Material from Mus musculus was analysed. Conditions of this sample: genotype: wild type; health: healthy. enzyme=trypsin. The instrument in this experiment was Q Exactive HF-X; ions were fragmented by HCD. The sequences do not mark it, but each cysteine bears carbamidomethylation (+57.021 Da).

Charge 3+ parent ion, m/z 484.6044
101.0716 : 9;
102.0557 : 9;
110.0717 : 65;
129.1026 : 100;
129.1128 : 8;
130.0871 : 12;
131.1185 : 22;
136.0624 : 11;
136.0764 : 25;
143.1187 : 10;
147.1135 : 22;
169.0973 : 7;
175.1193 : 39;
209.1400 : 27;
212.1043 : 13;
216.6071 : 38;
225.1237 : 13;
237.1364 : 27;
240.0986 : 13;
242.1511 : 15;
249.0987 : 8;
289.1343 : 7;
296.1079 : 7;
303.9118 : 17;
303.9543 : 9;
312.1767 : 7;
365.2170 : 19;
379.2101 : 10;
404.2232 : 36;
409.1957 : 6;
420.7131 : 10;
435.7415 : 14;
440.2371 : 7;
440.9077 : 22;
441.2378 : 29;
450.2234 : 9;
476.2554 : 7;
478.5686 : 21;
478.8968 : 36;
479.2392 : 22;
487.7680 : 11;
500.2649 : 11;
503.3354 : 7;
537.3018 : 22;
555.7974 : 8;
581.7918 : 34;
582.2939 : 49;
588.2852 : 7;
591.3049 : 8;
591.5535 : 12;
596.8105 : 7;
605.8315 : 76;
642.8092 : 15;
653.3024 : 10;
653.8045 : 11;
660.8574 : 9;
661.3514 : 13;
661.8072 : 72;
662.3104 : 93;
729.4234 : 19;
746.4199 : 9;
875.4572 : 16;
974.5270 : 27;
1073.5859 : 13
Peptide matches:
#1 IQHVVESVRQEK - very high, 99%
Modified residues: none; Molecular formula: C62H106N20O20; Matched intensity: 37%; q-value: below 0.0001; Protein's organism: Mus musculus; Residues whose order the peaks leave open: I1-Q2, S7-E11
Peak identities:
101.0716 : 9 [imm Q];
102.0557 : 9 [imm E];
110.0717 : 65 [imm H];
129.1026 : 100 [y1-H2O];
129.1128 : 8 [imm R];
130.0871 : 12 [y1-NH3];
131.1185 : 22 [unknown];
136.0624 : 11 [unknown];
136.0764 : 25 [unknown];
143.1187 : 10 [unknown];
147.1135 : 22 [y1];
169.0973 : 7 [unknown];
175.1193 : 39 [unknown];
209.1400 : 27 [unknown];
212.1043 : 13 [unknown];
216.6071 : 38 [unknown];
225.1237 : 13 [b2-NH3];
237.1364 : 27 [unknown];
240.0986 : 13 [unknown];
242.1511 : 15 [b2];
249.0987 : 8 [unknown];
289.1343 : 7 [unknown];
296.1079 : 7 [unknown];
303.9118 : 17 [unknown];
303.9543 : 9 [unknown];
312.1767 : 7 [unknown];
365.2170 : 19 [unknown];
379.2101 : 10 [b3];
404.2232 : 36 [y10(3+)];
409.1957 : 6 [unknown];
420.7131 : 10 [unknown];
435.7415 : 14 [unknown];
440.2371 : 7 [unknown];
440.9077 : 22 [unknown];
441.2378 : 29 [unknown];
450.2234 : 9 [unknown];
476.2554 : 7 [unknown];
478.5686 : 21 [unknown];
478.8968 : 36 [unknown];
479.2392 : 22 [unknown];
487.7680 : 11 [y8(2+)];
500.2649 : 11 [unknown];
503.3354 : 7 [unknown];
537.3018 : 22 [y9(2+)];
555.7974 : 8 [unknown];
581.7918 : 34 [unknown];
582.2939 : 49 [unknown];
588.2852 : 7 [unknown];
591.3049 : 8 [unknown];
591.5535 : 12 [unknown];
596.8105 : 7 [unknown];
605.8315 : 76 [y10(2+)];
642.8092 : 15 [unknown];
653.3024 : 10 [unknown];
653.8045 : 11 [unknown];
660.8574 : 9 [y11-H2O(2+)];
661.3514 : 13 [y11-NH3(2+)];
661.8072 : 72 [unknown];
662.3104 : 93 [unknown];
729.4234 : 19 [unknown];
746.4199 : 9 [y6];
875.4572 : 16 [y7];
974.5270 : 27 [y8];
1073.5859 : 13 [y9]